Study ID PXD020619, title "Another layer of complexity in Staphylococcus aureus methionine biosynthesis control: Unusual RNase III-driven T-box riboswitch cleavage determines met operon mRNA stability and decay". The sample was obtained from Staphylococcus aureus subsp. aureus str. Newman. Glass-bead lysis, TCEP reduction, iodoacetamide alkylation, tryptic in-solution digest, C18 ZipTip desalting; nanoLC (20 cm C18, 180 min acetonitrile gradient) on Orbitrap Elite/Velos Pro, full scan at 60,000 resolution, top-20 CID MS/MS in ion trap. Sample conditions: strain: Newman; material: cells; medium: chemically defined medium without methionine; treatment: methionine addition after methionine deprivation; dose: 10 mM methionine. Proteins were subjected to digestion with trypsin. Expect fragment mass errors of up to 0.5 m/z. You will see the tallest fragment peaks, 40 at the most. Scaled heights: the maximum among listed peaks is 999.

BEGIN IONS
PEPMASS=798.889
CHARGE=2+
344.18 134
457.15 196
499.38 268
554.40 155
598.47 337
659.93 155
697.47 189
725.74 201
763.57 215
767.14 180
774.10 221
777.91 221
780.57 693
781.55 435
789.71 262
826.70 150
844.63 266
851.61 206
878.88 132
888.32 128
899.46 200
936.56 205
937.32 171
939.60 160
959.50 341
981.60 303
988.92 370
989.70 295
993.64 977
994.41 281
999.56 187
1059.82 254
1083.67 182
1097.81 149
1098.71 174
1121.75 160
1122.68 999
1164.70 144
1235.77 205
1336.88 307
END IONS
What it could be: {"METIYDFVVETNK[Label:13C(6)15N(2)]": "secure"}
Modified residues: a heavy SILAC label on K13 | Matched intensity: 36% | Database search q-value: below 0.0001 | From protein: Glutathione peroxidase homolog BsaA (bsaA, P64290) | Protein positions: 1-13
Peak identities: 344.18 b3-H2O; 499.38 y4; 598.47 y5; 659.93 y11-H2O²⁺; 697.47 y6; 844.63 y7; 959.50 y8; 981.60 b8-H2O; 999.56 b8; 1098.71 b9; 1122.68 y9; 1235.77 y10; 1336.88 y11